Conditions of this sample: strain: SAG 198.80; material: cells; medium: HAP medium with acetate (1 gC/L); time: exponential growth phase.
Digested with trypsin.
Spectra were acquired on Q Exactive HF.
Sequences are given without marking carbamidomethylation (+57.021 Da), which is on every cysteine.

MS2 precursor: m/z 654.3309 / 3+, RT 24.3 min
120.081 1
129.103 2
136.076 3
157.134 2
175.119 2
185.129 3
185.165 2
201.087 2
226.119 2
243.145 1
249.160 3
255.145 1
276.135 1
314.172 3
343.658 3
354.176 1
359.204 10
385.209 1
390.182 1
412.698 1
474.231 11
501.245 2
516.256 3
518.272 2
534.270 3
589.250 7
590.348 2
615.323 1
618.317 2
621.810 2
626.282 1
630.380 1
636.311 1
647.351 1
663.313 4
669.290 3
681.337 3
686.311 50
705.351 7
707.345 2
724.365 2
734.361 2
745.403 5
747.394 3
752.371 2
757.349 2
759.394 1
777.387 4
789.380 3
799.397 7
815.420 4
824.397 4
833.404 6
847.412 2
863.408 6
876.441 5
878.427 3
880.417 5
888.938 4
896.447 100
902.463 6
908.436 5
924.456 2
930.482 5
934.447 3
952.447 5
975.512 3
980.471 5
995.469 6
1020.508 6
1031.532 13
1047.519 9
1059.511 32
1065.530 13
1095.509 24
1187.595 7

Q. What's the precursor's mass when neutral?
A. Evaluating 3 × (m/z − 1.00728) gives 1959.971 Da.

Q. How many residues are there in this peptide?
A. Number of residues: 18.

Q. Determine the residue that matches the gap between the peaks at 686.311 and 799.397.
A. Peak-to-peak difference 113.086; matches leucine or isoleucine (L/I), residue mass 113.084.

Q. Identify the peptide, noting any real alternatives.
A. IAEAFGANKYPLPDDSPR, 0.99

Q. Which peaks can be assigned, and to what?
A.
  120.08 imm F
  136.08 imm Y
  157.13 a2+
  175.12 y1+
  185.13 b2+
  201.09 internal-AE
  243.15 internal-NK
  255.15 y2-NH3+
  276.14 internal-AFG
  314.17 b3+
  343.66 y6++
  359.20 y3+
  385.21 b4+
  474.23 y4+
  589.25 y5+
  669.29 y6-NH3+
  686.31 y6+
  757.35 b8-NH3+
  799.40 y7+
  878.43 y8-H2O+
  880.42 y16-NH3++
  888.94 y16++
  896.45 y8+
  902.46 b9+
  924.46 y17++
  1047.52 b10-H2O+
  1059.51 y9+
  1065.53 b10+
  1187.60 y10+

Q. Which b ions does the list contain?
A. b2, b3, b4, b9 and b10.